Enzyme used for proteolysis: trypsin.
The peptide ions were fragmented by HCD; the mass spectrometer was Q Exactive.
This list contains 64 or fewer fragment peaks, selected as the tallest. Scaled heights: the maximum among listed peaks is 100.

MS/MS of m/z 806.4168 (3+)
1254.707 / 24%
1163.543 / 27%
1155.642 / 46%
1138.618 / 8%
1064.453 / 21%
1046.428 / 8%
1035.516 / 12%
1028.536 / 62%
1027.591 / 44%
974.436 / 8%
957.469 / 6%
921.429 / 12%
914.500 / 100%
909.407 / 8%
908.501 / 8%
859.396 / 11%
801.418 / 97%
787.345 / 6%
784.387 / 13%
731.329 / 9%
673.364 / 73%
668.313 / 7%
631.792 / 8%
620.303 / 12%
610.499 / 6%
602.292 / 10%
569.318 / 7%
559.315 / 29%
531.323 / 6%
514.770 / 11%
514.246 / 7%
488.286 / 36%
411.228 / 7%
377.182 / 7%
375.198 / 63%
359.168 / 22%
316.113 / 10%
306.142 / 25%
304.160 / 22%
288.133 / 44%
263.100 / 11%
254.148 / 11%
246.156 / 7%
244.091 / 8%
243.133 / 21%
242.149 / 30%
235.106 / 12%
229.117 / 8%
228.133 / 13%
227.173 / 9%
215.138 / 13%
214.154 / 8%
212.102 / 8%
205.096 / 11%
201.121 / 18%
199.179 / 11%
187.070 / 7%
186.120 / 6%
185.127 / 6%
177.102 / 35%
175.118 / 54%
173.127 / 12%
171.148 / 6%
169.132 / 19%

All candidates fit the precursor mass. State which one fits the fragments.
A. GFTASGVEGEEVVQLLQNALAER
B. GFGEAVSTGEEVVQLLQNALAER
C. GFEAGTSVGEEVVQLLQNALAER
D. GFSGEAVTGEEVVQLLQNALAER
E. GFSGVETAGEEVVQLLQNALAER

A - GFTASGVEGEEVVQLLQNALAER. b and y ions matched in the spectrum: 17 for A, 14 for B, 14 for C, 14 for D and 14 for E.

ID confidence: 99%
Fragment assignments: 175.118 [y1] | 304.160 [y2] | 375.198 [y3] | 488.286 [y4] | 559.315 [y5] | 673.364 [y6] | 801.418 [y7] | 914.500 [y8] | 1027.591 [y9] | 1155.642 [y10] | 1254.707 [y11] | 205.096 [b2] | 306.142 [b3] | 377.182 [b4] | 620.303 [b7] | 1064.453 [b11] | 1163.543 [b12] | 784.387 [y7-NH3] | 1138.618 [y10-NH3] | 569.318 [y10-H2O++] | 288.133 [b3-H2O] | 359.168 [b4-H2O] | 602.292 [b7-H2O] | 731.329 [b8-H2O] | 1046.428 [b11-H2O] | 177.102 [a2] | 185.127 [internal AL] | 187.070 [internal EG] | 199.179 [internal LL-CO] | 201.121 [internal VE-CO] | 214.154 [internal QL-CO] | 227.173 [internal LL] | 228.133 [internal VQ] | 229.117 [internal VE] | 242.149 [internal QL] | 316.113 [internal EGE]